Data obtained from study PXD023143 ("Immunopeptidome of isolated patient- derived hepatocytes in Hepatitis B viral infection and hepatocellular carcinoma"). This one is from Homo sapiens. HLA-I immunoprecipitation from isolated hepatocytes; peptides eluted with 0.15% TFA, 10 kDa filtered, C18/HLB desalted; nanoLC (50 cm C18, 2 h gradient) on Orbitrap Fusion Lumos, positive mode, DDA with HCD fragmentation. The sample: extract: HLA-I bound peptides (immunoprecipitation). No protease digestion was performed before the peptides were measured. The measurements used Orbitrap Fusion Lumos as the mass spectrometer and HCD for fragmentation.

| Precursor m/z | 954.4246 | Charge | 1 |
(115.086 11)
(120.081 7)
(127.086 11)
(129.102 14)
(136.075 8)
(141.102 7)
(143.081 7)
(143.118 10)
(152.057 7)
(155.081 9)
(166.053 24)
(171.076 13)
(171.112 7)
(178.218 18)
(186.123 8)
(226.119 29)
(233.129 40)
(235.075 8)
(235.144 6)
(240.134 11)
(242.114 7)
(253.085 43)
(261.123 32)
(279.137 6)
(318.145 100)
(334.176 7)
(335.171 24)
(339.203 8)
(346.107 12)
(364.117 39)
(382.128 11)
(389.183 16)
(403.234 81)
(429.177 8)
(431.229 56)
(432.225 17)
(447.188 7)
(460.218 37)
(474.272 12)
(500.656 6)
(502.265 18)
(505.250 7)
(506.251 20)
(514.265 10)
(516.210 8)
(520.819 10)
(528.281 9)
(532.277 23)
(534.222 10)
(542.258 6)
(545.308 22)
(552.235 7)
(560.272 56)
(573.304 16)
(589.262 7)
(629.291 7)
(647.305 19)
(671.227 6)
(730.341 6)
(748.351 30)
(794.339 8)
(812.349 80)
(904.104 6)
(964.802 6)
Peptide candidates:
#1 AAPYGIESM[Oxidation]: 0.99
Modified residues: oxidation on M9 | Calculated mass: 953.4164 Da | Share of listed intensity explained: 55% | Bonds covered: 7 of 8 | From protein: Tyrosine-protein phosphatase non-receptor type 1 (PTPN1, P18031) | Taxon: Homo sapiens
Annotation:
  166.053 y1
  253.085 y2
  382.128 y3
  552.235 y5
  812.349 y7
  143.081 b2
  240.134 b3
  460.218 b5
  573.304 b6
  235.075 y2-H2O
  364.117 y3-H2O
  534.222 y5-H2O
  748.351 y7-CH4SO
  794.339 y7-H2O
  115.086 a2
  432.225 a5
  545.308 a6
  318.145 int(PYG)
  334.176 int(YGI)
  389.183 int(APYG)
  431.229 int(PYGI)
  560.272 int(PYGIE)
  647.305 int(PYGIES)
  136.075 imm Y